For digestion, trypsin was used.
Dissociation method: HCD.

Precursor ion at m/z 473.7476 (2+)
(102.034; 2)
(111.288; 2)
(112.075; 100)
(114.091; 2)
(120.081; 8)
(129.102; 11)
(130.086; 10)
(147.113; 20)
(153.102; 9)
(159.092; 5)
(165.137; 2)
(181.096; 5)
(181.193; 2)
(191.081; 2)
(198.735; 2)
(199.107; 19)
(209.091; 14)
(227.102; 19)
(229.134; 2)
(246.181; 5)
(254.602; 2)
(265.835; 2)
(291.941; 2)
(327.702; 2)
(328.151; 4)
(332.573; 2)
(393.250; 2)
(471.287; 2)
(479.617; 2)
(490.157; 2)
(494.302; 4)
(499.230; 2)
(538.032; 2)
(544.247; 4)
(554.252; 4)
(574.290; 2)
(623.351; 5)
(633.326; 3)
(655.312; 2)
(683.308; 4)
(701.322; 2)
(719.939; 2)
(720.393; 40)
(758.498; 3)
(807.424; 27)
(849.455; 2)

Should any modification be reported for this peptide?
Yes, this peptide has acetylation on the N-terminus.

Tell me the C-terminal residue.
K = lysine.

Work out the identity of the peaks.
112.075 is a1 | 120.081 is Imm-F | 129.102 is y1-H2O | 130.086 is y1-NH3 | 147.113 is y1 | 199.107 is a2 | 209.091 is b2-H2O | 227.102 is b2 | 246.181 is y2 | 328.151 is internal-PET | 393.250 is y3 | 494.302 is y4 | 554.252 is b5 | 574.290 is internal-PETFV | 623.351 is y5 | 683.308 is b6-H2O | 701.322 is b6 | 720.393 is y6 | 807.424 is y7

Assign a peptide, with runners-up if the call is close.
#1 [Acetyl]-PSPETFVK 99%

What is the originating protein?
Very-long-chain 3-oxoacyl-CoA reductase (HSD17B12, Q53GQ0), residues 250 to 257.